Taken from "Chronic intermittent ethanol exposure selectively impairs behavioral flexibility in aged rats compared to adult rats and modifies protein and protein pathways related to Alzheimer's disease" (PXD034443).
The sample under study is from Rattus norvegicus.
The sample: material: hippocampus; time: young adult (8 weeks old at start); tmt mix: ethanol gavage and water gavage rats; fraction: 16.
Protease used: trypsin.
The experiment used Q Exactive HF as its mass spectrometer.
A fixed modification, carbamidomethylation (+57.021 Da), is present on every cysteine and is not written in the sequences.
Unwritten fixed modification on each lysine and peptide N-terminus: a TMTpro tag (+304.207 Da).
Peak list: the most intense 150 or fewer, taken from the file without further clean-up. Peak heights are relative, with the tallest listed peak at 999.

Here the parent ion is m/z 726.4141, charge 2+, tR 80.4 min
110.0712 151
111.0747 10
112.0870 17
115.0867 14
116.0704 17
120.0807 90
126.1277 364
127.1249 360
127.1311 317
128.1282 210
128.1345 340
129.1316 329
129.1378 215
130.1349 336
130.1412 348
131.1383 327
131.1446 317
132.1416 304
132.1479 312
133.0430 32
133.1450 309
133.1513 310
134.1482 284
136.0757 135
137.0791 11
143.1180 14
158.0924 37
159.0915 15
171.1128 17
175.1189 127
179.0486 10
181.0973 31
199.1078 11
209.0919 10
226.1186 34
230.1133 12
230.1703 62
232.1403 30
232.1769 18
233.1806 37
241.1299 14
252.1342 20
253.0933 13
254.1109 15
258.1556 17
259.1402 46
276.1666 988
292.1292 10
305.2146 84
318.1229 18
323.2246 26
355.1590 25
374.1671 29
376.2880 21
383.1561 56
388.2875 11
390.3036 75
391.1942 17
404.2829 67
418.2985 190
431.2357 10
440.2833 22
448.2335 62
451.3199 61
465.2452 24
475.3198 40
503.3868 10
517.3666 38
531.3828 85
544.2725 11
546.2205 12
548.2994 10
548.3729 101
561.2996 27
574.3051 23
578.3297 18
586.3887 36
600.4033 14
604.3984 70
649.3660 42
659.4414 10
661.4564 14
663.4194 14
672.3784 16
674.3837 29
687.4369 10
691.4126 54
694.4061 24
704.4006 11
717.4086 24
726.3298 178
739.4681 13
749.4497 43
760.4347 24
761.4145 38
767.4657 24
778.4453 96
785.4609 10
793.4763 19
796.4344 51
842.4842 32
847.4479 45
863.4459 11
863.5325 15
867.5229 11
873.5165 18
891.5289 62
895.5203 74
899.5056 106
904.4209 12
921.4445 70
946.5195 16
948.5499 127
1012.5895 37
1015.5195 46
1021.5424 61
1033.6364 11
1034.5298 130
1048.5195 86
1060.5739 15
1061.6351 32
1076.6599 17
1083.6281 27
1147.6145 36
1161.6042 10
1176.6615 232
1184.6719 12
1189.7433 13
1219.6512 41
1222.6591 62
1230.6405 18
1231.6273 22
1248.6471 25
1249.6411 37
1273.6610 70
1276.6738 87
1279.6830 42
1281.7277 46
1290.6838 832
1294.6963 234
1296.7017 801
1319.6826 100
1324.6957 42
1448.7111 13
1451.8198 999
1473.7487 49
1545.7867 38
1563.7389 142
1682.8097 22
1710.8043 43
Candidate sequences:
1. LLCSLGIDTR: 99%
Monoisotopic mass: 1450.8138 Da
Bond coverage: 9 of 9
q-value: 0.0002
Protein: Aftiphilin (Aftph, A0A8I5ZX25)
Stretches of unproven order: none
Labelled peaks: 1451.82 [parent+], 276.17 [y(2)+], 126.13 [tag reporter], 127.12 [tag reporter], 130.14 [tag reporter], 128.13 [tag reporter], 130.13 [tag reporter], 129.13 [tag reporter], 131.14 [tag reporter], 127.13 [tag reporter], 131.14 [tag reporter], 132.15 [tag reporter], 133.15 [tag reporter], 133.15 [tag reporter], 132.14 [tag reporter], 134.15 [tag reporter], 1176.66 [b(8)+], 129.14 [tag reporter], 128.13 [tag reporter], 418.30 [b(1)+], 1034.53 [y(9)+], 175.12 [y(1)+], 948.55 [b(6)+], 778.45 [b(4)+], 531.38 [b(2)+], 305.21 [cleaved tag], 390.30 [a(1)+], 921.44 [y(8)+], 891.53 [b(5)+], 691.41 [b(3)+], 259.14 [y(2)-NH3+], 761.41 [y(7)+], 158.09 [y(1)-NH3+], 1061.64 [b(7)+], 133.04 [imm. C(cam)], 374.17 [y(3)-NH3+], 674.38 [y(6)+], 561.30 [y(5)+], 760.43 [b(4)-H2O+], 717.41 [parent-H2O++], 873.52 [b(5)-H2O+], 112.09 [imm. R-NH3], 391.19 [y(3)+], 258.16 [y(2)-H2O+], 863.53 [a(5)+], 663.42 [a(3)+], 904.42 [y(8)-NH3+], 1033.64 [a(7)+], 544.27 [y(5)-NH3+], 503.39 [a(2)+]